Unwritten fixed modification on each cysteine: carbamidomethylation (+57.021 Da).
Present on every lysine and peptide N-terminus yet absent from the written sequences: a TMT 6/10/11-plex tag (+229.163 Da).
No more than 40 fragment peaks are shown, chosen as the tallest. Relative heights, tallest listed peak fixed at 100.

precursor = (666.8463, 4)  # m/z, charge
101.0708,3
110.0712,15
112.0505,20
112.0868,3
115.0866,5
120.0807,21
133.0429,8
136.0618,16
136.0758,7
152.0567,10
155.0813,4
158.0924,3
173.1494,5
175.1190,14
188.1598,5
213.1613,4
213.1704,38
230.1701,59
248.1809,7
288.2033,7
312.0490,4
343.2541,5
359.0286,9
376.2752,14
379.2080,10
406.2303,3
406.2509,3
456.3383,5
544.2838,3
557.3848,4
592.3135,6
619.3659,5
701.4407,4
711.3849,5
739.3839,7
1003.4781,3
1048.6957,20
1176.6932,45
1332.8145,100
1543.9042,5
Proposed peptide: LLTSGCQEGEHKACFAELR
Match confidence: fairly high
Modifications: only the fixed ones | Formula: C108[13C]8H188N30[15N]2O35S2 | Precursor mass error: -0.2 ppm | Share of listed intensity explained: 29% | Bond coverage: 6 of 18 | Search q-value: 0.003 | From protein: 2'-5'-oligoadenylate synthase 3 (OAS3, Q9Y6K5) | Residues: 569-587 | Taxon: Homo sapiens | Observed mass: 2663.356 Da
Peak identities: y1 at 175.12; y2 at 288.20; b1 at 343.25; b2 at 456.34; b3 at 557.38; b5 at 701.44; y1-NH3 at 158.09; Imm-Q at 101.07; Imm-H at 110.07; Imm-R-NH3 at 112.09; Imm-F at 120.08; Imm-C(cam) at 133.04; whole tag at 230.17

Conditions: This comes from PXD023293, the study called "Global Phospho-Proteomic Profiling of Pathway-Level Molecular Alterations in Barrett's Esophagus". Material from Homo sapiens was analysed. Enzyme: trypsin. The peptides were measured on Q Exactive HF-X. Note that fragments of known charge are reported as if singly charged.